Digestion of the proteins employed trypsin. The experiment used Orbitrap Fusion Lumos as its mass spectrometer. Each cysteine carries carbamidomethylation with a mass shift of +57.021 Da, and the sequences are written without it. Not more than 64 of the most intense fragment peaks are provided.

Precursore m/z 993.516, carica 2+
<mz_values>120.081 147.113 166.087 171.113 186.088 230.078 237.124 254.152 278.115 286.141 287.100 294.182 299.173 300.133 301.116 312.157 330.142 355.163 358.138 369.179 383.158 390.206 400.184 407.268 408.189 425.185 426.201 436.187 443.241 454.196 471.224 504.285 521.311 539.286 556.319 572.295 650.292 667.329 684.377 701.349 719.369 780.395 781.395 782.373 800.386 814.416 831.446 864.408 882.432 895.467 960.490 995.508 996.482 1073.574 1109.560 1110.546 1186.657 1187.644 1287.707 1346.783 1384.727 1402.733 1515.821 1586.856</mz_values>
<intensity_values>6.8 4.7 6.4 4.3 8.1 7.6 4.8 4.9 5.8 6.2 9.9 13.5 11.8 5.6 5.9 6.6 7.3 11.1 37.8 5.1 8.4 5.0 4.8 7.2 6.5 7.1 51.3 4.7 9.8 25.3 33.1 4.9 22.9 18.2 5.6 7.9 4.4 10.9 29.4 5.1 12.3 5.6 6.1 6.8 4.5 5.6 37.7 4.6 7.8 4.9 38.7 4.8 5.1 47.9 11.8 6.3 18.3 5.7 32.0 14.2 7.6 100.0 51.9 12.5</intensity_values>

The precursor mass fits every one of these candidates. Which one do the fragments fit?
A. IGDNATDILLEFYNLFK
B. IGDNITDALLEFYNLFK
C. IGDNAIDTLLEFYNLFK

C.

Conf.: firm
Matched peaks: {"Imm-F": 120.081, "y1": 147.113, "b2": 171.113, "NA internal": 186.088, "DN internal": 230.078, "YN internal": 278.115, "b3": 286.141, "GDN internal": 287.100, "y2": 294.182, "NAI internal": 299.173, "DNA internal": 301.116, "GDNA internal": 358.138, "b4-NH3": 383.158, "LEF internal": 390.206, "b4": 400.184, "y3": 407.268, "FYN internal": 425.185, "b5-NH3": 454.196, "b5": 471.224, "y4-NH3": 504.285, "y4": 521.311, "y5": 684.377, "b8-H2O": 782.373, "b8": 800.386, "y6-NH3": 814.416, "y6": 831.446, "y7": 960.490, "y8": 1073.574, "y9": 1186.657, "y10": 1287.707, "y11-H2O": 1384.727, "y11": 1402.733, "y12": 1515.821, "y13": 1586.856}